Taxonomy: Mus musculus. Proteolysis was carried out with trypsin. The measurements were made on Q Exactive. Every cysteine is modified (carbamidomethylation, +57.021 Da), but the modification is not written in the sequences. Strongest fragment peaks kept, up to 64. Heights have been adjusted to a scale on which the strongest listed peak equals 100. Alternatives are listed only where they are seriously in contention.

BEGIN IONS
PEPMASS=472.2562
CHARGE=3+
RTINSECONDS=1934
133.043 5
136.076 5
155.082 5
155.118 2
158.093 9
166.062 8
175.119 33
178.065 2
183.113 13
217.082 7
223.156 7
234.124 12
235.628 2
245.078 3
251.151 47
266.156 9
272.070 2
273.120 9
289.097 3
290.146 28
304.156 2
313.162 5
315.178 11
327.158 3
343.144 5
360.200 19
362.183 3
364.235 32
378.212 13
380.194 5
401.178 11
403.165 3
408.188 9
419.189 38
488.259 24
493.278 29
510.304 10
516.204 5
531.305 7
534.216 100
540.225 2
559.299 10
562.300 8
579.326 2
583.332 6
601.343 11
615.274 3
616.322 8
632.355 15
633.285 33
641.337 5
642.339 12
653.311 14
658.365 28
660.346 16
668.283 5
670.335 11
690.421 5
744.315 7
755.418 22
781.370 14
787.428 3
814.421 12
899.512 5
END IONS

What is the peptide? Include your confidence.
SARPFTPGLQGQR (0.99)

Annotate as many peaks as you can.
158.093 = b(3)^2, 175.119 = y(1), 315.178 = b(3), 360.200 = y(3), 378.212 = y(7)^2, 488.259 = y(4), 531.305 = a(5), 559.299 = b(5), 601.343 = y(5), 632.355 = a(6), 641.337 = y(6)-NH3, 642.339 = b(6)-H2O, 658.365 = y(6), 660.346 = b(6), 755.418 = y(7), 814.421 = b(8)
Another precursor seems to contribute: IHLECQVDEDR, 3+, precursor 471.89. Ions: 251.151 = b(2), 290.146 = y(2), 364.235 = b(3), 419.189 = y(3), 493.278 = b(4), 534.216 = y(4), 633.285 = y(5), 653.311 = b(5), 781.370 = b(6)